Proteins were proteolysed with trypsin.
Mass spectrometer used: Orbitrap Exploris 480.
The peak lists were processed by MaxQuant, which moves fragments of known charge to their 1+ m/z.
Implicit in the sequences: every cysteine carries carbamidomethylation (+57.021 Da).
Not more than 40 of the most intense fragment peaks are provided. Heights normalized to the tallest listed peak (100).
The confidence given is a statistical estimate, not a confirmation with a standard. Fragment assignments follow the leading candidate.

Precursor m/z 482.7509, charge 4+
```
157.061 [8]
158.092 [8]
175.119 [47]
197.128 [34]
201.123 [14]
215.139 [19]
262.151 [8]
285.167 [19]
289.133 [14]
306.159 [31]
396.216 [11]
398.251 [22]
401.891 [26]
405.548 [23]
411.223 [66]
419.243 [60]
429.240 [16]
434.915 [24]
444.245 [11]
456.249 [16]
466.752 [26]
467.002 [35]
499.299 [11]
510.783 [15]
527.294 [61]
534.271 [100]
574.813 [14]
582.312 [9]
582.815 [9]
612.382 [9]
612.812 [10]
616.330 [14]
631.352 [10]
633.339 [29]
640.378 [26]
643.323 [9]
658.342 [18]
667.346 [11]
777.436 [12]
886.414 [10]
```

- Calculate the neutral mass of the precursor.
  It comes to 1926.974 Da, via (m/z − 1.00728) × 4.

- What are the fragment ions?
  175.119 (y1+ +R), 306.159 (y2+ +M), 419.243 (y3+ +I), 534.271 (y4+ +D), 633.339 (y5+ +V), 285.167 (b2+ +RQ), 398.251 (b3+ +L), 527.294 (b4+ +E), 640.378 (b5+ +L), 777.436 (b6+ +H), 510.783 (b8++ +KD), 574.813 (b9++ +Q), 158.092 (y1-NH3+), 289.133 (y2-NH3+), 499.299 (a4+), 612.382 (a5+), 466.752 (precursor-CH4SO++++), 467.002 (precursor-CH4SO++++ M+1)

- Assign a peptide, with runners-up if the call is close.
  RQLELHKDQM[Oxidation]VDIMR
Conf.: high

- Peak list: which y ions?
  y1, y2, y3, y4 and y5.

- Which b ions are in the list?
  b2, b3, b4, b5, b6, b8 and b9.

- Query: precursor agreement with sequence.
  From the calculated m/z, 482.7515, an error of -1.2 ppm follows.